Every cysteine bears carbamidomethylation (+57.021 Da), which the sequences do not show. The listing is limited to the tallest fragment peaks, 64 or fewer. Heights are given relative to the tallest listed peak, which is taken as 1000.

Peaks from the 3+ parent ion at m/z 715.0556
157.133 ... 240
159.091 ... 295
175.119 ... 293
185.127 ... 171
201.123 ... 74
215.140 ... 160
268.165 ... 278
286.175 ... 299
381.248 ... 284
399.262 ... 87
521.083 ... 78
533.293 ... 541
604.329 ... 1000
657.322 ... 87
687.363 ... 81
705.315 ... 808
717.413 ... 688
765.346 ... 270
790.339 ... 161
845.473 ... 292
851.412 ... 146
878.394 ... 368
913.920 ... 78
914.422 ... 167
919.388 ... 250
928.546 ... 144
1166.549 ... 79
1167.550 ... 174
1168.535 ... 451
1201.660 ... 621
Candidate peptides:
1) ALTLIEEPSSGSLQIAGTEVK: 90%
PTMs: none
Calculated monoisotopic mass: 2142.1420 Da
Error: +1.4 ppm
Explained intensity: 48%
Bond coverage: 8 of 20
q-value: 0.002
Protein: ABC-type dipeptide transporter (dppF, Q88PH2)
Position in protein: 59-79
Precursor neutral mass: 2142.145 Da
Residues whose order the peaks leave open: A1-L2, I5-E7, P8-L13, G17-K21
Fragment annotation:
- a_2, 157.133
- b_2, 185.127
- int. SL, 201.123
- int. LT, 215.140
- b_3-H2O, 268.165
- b_3, 286.175
- b_4-H2O, 381.248
- b_4, 399.262
- y_5, 533.293
- y_6, 604.329
- y_14²⁺, 687.363
- y_7, 717.413
- y_8, 845.473

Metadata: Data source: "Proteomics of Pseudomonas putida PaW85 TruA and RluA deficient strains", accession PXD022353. The sample was obtained from Pseudomonas putida KT2440. Recorded for this sample: strain: PaW85 (KT2440 isogenic); material: whole cells; genotype: truA deletion; medium: M9 glucose + casamino acids; time: mid-log phase. Proteolysis was carried out with trypsin. Run on LTQ Orbitrap XL.